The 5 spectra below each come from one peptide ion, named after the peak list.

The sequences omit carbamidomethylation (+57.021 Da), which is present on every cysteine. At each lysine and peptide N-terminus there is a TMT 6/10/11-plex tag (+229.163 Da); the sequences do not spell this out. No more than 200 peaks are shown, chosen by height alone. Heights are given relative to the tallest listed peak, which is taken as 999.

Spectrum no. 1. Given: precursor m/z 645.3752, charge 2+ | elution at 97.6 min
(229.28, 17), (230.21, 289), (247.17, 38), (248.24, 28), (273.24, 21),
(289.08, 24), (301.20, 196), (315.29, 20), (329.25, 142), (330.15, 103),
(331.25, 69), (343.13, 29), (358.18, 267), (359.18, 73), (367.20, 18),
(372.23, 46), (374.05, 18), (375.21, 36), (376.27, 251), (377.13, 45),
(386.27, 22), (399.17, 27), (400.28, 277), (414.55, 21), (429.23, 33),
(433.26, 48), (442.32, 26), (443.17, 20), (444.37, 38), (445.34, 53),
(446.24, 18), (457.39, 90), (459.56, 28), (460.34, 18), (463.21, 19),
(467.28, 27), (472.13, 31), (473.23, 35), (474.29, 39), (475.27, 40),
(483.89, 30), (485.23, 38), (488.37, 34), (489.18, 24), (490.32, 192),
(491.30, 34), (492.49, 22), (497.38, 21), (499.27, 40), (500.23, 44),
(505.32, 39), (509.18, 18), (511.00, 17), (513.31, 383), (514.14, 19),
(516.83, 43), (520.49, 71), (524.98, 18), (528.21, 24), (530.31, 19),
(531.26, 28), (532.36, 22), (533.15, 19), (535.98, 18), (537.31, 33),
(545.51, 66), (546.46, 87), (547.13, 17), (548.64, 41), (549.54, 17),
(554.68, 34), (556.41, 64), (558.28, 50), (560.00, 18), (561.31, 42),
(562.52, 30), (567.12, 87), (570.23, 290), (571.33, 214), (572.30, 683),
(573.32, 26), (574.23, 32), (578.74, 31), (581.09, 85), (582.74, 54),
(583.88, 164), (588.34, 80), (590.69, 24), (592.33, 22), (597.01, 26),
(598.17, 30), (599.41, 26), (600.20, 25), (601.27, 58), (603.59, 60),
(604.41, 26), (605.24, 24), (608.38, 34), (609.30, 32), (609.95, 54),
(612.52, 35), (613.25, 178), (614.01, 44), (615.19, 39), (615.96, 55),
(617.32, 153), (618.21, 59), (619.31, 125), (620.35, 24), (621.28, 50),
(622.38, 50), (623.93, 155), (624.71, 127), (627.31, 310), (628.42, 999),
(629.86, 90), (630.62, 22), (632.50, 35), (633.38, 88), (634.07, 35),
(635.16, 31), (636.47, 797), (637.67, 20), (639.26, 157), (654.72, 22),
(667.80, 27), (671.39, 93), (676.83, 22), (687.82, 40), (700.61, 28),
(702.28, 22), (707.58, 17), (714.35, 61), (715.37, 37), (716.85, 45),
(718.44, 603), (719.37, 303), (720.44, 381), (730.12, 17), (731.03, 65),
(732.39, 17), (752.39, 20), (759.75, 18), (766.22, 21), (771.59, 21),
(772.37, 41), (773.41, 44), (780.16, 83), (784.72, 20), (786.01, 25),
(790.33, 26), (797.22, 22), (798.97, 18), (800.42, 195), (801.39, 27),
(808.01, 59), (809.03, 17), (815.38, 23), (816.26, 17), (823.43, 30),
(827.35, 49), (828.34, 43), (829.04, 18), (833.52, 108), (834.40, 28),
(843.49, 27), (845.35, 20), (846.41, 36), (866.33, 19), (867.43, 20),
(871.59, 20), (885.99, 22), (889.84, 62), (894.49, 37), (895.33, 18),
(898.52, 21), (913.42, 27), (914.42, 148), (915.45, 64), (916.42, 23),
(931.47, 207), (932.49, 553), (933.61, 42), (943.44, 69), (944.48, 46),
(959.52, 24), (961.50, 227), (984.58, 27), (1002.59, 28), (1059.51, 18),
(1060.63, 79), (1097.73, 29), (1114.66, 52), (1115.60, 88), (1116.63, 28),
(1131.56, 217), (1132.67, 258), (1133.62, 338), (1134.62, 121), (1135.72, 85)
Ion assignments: p-18^2 636.47, b3 572.30, y4 718.44, y4+i 719.37, y1-18 358.18, y1 376.27, y6 961.50, a1 301.20, b5 800.42, y2 490.32, b6 914.42, b1 329.25, y3 619.31, y5 833.52, b4 671.39, b2 457.39, b6+i 915.45, y1+i 377.13, y2+i 491.30, y5+i 834.40, b5+i 801.39, b3+i 573.32, y3+i 620.35
Likeliest peptide: VQDVENK
Conf.: 99%
Mods: only the fixed ones
Chemical formula: C50[13C]8H98N12[15N]2O18
Protein match: ERO1-like protein alpha (Ero1a, Q8R4A1)
Protein positions: 331-337
Measured neutral mass: 1288.736 Da

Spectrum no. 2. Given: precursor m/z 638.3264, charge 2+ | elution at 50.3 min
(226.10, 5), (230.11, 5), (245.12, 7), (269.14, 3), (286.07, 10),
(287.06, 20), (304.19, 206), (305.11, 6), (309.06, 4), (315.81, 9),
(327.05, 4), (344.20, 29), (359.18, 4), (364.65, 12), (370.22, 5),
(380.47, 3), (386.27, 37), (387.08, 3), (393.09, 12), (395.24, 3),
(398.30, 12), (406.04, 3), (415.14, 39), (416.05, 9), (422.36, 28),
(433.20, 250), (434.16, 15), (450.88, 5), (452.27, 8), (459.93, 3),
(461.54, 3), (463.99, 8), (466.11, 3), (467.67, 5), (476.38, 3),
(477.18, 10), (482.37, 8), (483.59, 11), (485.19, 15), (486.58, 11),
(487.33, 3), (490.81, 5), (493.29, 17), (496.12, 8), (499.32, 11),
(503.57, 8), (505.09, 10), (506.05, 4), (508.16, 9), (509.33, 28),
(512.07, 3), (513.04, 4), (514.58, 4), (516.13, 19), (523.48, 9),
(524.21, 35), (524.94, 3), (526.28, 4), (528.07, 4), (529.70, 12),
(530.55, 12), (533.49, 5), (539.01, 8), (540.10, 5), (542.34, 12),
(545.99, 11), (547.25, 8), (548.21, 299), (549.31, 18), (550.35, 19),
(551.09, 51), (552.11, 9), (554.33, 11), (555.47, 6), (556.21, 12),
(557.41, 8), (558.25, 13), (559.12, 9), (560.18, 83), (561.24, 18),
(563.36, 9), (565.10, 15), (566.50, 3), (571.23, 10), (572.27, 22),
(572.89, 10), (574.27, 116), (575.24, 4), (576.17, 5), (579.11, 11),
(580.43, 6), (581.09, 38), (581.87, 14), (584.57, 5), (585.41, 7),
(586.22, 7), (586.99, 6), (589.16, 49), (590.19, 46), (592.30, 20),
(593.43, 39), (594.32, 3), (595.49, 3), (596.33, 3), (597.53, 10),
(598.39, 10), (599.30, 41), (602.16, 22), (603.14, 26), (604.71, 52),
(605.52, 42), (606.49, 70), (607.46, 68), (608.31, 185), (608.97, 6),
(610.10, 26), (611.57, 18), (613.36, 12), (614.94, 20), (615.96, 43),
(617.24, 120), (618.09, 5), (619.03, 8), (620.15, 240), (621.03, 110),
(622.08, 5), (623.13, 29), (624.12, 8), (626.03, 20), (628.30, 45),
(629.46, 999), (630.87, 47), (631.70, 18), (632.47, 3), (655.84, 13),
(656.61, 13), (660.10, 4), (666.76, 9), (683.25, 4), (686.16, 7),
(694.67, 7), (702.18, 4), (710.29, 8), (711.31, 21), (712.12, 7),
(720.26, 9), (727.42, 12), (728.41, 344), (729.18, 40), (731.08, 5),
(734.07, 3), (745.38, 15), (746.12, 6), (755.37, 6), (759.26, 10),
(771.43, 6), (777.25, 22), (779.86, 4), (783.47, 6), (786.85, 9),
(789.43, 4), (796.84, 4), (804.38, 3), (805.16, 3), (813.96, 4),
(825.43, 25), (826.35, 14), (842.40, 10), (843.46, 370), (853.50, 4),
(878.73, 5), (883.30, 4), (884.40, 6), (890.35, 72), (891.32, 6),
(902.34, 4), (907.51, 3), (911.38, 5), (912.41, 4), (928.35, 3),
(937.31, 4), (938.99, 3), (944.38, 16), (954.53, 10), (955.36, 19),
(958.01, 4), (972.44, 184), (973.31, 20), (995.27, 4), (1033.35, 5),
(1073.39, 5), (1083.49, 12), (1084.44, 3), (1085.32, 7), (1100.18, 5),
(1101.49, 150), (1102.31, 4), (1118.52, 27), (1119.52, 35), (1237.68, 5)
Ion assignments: p-18^2 629.46, b6 843.46, b5 728.41, y4 548.21, y3 433.20, y2 304.19, b7 972.44, b8 1101.49, y8 890.35, y3-18 415.14, b1 386.27, b6-18 825.43, y7 777.25, b5-17 711.31, y2-17 287.06, b7+i 973.31, y4+i 549.31, y3+i 434.16, b6-18+i 826.35, y3-18+i 416.05, b5-17+i 712.12, y8+i 891.32, b8+i 1102.31, b1+i 387.08
Likeliest peptide: RLGGDDEER
Conf.: 99%
Mods: only the fixed ones
Chemical formula: C48[13C]4H87N16[15N]O20
Protein match: Eukaryotic translation initiation factor 3 subunit A (Eif3a, Q1JU68)
Protein positions: 938-946
Measured neutral mass: 1274.638 Da

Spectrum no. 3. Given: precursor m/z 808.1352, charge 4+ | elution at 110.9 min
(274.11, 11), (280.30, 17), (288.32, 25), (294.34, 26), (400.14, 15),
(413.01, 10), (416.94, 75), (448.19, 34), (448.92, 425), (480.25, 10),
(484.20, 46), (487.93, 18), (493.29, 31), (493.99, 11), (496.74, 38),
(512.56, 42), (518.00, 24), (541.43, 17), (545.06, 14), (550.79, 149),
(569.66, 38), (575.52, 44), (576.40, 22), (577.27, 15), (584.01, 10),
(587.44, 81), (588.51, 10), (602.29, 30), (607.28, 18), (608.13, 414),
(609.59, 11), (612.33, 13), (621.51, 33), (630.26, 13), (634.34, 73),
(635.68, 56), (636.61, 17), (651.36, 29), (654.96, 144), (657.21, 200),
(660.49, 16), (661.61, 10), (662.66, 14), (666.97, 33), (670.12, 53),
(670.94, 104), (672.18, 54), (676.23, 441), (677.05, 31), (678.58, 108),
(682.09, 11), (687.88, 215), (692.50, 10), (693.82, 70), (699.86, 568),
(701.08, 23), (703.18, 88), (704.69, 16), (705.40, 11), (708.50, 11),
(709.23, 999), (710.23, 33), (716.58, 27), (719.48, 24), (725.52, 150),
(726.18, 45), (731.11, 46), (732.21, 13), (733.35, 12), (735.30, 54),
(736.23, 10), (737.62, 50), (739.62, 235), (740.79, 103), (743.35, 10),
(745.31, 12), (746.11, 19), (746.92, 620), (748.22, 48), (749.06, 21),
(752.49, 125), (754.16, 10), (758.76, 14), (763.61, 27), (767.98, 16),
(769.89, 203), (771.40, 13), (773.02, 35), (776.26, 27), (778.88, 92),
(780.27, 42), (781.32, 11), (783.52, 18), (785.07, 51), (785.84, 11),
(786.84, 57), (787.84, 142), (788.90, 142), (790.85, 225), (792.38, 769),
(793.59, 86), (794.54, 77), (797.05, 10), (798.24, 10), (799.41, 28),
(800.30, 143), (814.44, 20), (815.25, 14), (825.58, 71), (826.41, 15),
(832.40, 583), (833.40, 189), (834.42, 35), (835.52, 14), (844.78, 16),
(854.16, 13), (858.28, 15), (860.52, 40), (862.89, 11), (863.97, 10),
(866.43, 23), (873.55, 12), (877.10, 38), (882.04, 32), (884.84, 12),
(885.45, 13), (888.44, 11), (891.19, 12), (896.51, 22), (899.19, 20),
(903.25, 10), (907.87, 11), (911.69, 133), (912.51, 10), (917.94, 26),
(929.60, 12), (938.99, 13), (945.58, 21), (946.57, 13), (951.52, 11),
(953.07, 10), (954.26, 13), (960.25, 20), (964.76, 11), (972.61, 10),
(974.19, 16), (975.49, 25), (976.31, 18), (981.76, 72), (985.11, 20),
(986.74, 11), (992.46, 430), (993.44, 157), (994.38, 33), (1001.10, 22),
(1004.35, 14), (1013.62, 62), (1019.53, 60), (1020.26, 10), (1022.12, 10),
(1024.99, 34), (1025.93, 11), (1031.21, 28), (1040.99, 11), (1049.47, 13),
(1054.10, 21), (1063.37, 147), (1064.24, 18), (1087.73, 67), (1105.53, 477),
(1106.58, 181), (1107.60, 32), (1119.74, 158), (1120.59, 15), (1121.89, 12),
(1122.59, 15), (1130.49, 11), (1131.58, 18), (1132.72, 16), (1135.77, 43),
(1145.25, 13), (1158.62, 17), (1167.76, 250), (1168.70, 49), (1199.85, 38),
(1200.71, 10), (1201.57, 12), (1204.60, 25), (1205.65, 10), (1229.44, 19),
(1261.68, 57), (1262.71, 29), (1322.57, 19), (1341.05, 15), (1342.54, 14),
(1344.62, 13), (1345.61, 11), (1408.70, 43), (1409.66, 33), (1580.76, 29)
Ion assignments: b17^3 709.23, b18^3 746.92, y7 832.40, y9 1105.53, b16^3 676.23, y8 992.46, b4^2 448.92, b14^3 608.13, y22^2 1167.76, b10^2 739.62, y14^2 790.85, b15^3 657.21, y7+i 833.40, y9+i 1106.58, b18^2 1119.74, y8+i 993.44, b17^2 1063.37, b19^3 800.30, b14^2 911.69, b9^2 670.94, y22^3 778.88, b1 587.44, y5 634.34, y11 1261.68, y6 735.30, y12 1408.70, y16^2 877.10, y12+i 1409.66, y11+i 1262.71, y14 1580.76, b3-18 763.61, y2 288.32, y10 1204.60, b4 896.51, y17^2 945.58, b15^2 985.11, y6+i 736.23, y10+i 1205.65, b1+i 588.51
Likeliest peptide: KPPDAGGCVHGDGDM[Oxidation]GVLCPTGCELR
Conf.: 99%
Mods: oxidation on M15
Chemical formula: C127[13C]8H219N37[15N]2O44S4
Protein match: Fibrinogen beta chain (Fgb, P14480)
Protein positions: 76-101
Measured neutral mass: 3228.512 Da

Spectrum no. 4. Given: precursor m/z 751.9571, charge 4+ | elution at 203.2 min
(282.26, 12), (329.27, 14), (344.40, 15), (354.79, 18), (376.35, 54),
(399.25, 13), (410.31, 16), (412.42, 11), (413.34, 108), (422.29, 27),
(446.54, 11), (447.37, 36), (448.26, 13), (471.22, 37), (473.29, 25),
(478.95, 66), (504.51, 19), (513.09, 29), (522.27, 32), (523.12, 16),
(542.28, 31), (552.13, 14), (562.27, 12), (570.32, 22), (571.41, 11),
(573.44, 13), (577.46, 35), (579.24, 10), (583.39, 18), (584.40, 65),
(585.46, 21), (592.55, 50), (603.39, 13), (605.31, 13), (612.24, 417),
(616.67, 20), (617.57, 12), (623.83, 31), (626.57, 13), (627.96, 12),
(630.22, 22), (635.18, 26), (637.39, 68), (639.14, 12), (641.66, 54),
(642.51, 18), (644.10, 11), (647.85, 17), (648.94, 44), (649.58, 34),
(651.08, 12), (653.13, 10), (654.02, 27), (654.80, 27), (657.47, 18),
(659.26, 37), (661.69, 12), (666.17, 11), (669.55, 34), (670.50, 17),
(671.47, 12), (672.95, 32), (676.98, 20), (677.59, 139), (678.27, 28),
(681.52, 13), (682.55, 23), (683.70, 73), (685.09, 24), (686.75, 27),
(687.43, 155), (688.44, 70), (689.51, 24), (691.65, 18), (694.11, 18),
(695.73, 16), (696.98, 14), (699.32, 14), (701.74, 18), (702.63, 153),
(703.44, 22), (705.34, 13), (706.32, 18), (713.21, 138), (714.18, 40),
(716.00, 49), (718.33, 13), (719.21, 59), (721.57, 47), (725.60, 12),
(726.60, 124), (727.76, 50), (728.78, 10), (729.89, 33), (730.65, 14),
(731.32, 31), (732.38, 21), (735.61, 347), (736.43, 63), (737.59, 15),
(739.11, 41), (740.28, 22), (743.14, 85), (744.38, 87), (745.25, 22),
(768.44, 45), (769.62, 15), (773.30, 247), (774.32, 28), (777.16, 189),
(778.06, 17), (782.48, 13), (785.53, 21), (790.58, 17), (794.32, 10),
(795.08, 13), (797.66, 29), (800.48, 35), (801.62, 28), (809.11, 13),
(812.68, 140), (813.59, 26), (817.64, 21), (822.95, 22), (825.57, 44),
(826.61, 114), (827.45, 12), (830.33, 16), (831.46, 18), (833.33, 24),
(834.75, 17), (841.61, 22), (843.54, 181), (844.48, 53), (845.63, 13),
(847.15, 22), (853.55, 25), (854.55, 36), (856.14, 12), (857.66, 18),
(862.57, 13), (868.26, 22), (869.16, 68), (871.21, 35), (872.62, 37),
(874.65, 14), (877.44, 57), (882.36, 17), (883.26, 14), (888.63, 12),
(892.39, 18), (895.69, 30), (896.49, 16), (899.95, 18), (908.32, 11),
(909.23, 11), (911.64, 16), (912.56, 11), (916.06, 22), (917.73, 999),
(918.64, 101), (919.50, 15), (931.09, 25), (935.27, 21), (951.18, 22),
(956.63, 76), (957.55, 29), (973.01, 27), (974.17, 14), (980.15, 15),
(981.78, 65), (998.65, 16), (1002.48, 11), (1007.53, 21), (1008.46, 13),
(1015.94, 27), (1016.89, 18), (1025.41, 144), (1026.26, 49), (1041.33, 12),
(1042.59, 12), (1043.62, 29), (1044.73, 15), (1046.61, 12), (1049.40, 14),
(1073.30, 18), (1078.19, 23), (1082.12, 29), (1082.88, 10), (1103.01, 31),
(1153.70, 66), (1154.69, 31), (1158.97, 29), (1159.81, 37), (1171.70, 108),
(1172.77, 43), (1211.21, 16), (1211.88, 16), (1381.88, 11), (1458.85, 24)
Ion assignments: y13^2 917.73, y13^3 612.24, y10^2 777.16, b6 843.54, y15^2 1025.41, y11^2 812.68, y8^2 677.59, y9^2 713.21, b5-18 or b12^2 726.60, y5 or b14^2 826.61, b9 1171.70, b5 744.38, b7 956.63, y12^2 869.16, b9-18 1153.70, y3 584.40, y1 376.35, b6+i 844.48, b9+i 1172.77, y2 447.37, b7+i 957.55, b8 1043.62, b3 570.32, b5+i 745.25, y3+i 585.46, b8+i 1044.73, y2+i 448.26, b3+i 571.41
Likeliest peptide: LQVSSVLSQPLAQAAVKLEHAK
Conf.: 99%
Mods: only the fixed ones
Chemical formula: C127[13C]12H237N32[15N]3O37
Protein match: Dolichyl-diphosphooligosaccharide--protein glycosyltransferase subunit 2 (Rpn2, P25235)
Protein positions: 290-311
Measured neutral mass: 3003.799 Da

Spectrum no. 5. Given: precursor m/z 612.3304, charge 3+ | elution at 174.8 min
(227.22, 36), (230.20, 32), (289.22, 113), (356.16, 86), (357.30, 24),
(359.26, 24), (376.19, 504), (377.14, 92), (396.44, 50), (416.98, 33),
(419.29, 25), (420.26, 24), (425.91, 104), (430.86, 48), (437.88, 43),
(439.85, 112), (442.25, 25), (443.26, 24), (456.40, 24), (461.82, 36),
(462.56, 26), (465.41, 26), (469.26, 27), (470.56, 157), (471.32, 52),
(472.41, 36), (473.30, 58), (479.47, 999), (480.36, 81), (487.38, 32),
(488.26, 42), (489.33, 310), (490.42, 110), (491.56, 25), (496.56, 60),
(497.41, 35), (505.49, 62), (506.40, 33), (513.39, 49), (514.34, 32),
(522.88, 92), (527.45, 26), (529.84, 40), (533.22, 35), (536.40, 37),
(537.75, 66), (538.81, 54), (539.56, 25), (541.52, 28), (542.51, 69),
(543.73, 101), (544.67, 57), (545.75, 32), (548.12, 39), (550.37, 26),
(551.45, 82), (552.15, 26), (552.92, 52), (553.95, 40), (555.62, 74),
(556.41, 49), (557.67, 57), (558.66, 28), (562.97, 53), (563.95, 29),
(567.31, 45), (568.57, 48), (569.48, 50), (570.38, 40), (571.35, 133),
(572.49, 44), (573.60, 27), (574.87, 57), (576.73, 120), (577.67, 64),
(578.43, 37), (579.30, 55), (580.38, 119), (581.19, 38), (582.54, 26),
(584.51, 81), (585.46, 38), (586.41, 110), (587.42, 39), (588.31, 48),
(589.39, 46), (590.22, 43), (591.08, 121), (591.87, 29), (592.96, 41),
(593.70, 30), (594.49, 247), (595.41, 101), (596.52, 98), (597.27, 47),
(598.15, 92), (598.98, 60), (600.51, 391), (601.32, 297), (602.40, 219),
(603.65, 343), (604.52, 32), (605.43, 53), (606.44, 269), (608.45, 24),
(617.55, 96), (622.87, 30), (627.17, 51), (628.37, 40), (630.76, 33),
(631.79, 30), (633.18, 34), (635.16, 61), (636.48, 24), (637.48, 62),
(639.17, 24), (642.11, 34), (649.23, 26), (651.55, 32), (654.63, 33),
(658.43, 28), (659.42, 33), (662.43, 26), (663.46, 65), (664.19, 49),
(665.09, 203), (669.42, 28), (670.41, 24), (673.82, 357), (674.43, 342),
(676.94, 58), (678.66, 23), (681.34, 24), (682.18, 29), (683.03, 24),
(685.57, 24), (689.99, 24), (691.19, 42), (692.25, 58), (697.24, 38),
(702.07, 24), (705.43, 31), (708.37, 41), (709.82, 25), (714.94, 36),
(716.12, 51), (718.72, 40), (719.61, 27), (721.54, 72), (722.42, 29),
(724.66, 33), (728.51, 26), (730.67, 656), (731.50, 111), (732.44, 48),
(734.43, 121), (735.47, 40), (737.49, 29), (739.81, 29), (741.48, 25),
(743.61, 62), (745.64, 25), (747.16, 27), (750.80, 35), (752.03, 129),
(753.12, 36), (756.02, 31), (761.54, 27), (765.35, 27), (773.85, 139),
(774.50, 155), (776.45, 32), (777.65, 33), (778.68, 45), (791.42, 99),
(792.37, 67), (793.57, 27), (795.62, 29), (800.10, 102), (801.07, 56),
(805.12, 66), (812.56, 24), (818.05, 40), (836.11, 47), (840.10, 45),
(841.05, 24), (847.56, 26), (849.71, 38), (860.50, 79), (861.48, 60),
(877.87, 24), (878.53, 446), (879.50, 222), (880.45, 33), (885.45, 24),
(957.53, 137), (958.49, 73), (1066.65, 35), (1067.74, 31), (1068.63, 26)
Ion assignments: y8^2 479.47, b11^2 730.67, y3 376.19, b6 878.53, b10^2 673.82, y4 489.33, p-18^3 606.44, b6+i 879.50, y5 602.40, b10-18^2 665.09, b12^2 773.85, y8 957.53, b3 571.35, b4 734.43, y2 289.22, y4+i 490.42, b5 791.42, b9^2 617.55, y3+i 377.14, y9^2 522.88, y10^2 551.45, y8+i 958.49, b3+i 572.49, b4+i 735.47
Likeliest peptide: IVEYGSPEELLSNR
Conf.: 99%
Mods: only the fixed ones
Chemical formula: C78[13C]4H132N19[15N]O27
Measured neutral mass: 1833.969 Da

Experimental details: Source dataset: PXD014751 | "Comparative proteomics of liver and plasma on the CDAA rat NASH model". The sample was sourced from Rattus norvegicus. The enzyme used for digestion was trypsin. Run on Orbitrap Fusion Lumos, fragmented with CID. The fragment scans are low resolution (about ±0.5 m/z).